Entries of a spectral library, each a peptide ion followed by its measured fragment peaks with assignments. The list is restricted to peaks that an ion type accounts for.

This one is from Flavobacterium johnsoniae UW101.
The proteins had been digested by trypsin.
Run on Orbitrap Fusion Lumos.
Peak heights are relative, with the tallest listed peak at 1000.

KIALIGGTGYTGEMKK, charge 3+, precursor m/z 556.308
147.112; 161 <y1>
157.132; 143 <IA-CO internal>
159.075; 91 <GT internal>
185.127; 261 <IA internal>
214.190; 67 <a2>
237.122; 134 <YT-CO internal>
247.106; 182 <YT-H2O internal>
260.141; 199 <MK internal>
265.116; 135 <YT internal>
275.206; 171 <y2>
288.117; 125 <TGE internal>
298.211; 155 <IAL internal>
338.177; 66 <y6-H2O++>
347.181; 157 <y6++>
355.233; 70 <ALIG internal>
398.310; 103 <a4>
406.246; 239 <y3>
409.278; 85 <b4-NH3>
419.157; 98 <TGEM internal>
426.305; 245 <b4>
428.713; 93 <y7++>
457.223; 85 <y8++>
507.746; 83 <y9++>
511.394; 85 <a5>
535.287; 63 <y4>
539.388; 215 <b5>
564.768; 159 <y11++>
592.309; 639 <y5>
596.410; 65 <b6>
621.309; 142 <y12++>
653.430; 190 <b7>
693.356; 1000 <y6>
713.370; 92 <y14++>
754.476; 69 <b8>
793.486; 123 <b9-H2O>
811.499; 337 <b9>
856.418; 295 <y7>
913.438; 476 <y8>
974.559; 109 <b10>
1014.481; 65 <y9>
1015.488; 68 <y9 isotope>
1071.506; 128 <y10>
1110.518; 172 <y11-H2O>
1128.526; 544 <y11>
1241.608; 149 <y12>
How sure: high, 99%

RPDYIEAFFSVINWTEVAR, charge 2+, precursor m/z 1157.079
157.107; 84 <y1-H2O>
158.091; 29 <y1-NH3>
159.091; 77 <Imm-W>
175.118; 212 <y1>
213.086; 35 <PD internal>
229.128; 46 <y2-NH3>
246.155; 38 <y2>
254.160; 223 <b2>
301.128; 37 <NW internal>
345.223; 136 <y3>
351.176; 53 <b3-H2O>
352.160; 103 <b3-NH3>
369.186; 559 <b3>
376.149; 53 <PDY internal>
474.265; 30 <y4>
532.249; 55 <b4>
575.313; 42 <y5>
604.787; 45 <b10-H2O++>
645.332; 32 <b5>
654.322; 29 <b11-H2O++>
746.381; 37 <a6>
757.349; 54 <b6-NH3>
761.390; 49 <y6>
774.375; 135 <b6>
828.386; 31 <b7-NH3>
845.411; 76 <b7>
858.406; 52 <y7-NH3>
875.432; 55 <y7>
975.454; 36 <b8-NH3>
988.516; 56 <y8>
992.478; 92 <b8>
1087.584; 39 <y9>
1111.550; 32 <a9>
1139.555; 110 <b9>
1148.076; 184 <prec-H2O++>
1148.570; 1000 <prec-NH3++>
1174.615; 93 <y10>
1208.567; 63 <b10-H2O>
1226.578; 82 <b10>
1297.649; 65 <a11>
1308.622; 50 <b11-NH3>
1321.682; 107 <y11>
1325.645; 143 <b11>
1410.732; 53 <a12>
1421.706; 31 <b12-NH3>
1438.729; 98 <b12>
1468.749; 94 <y12>
1535.744; 48 <b13-NH3>
1539.786; 203 <y13>
1552.770; 106 <b13>
1668.826; 96 <y14>
1781.911; 62 <y15>
1944.971; 305 <y16>
1968.937; 37 <b16>
How sure: high, 99%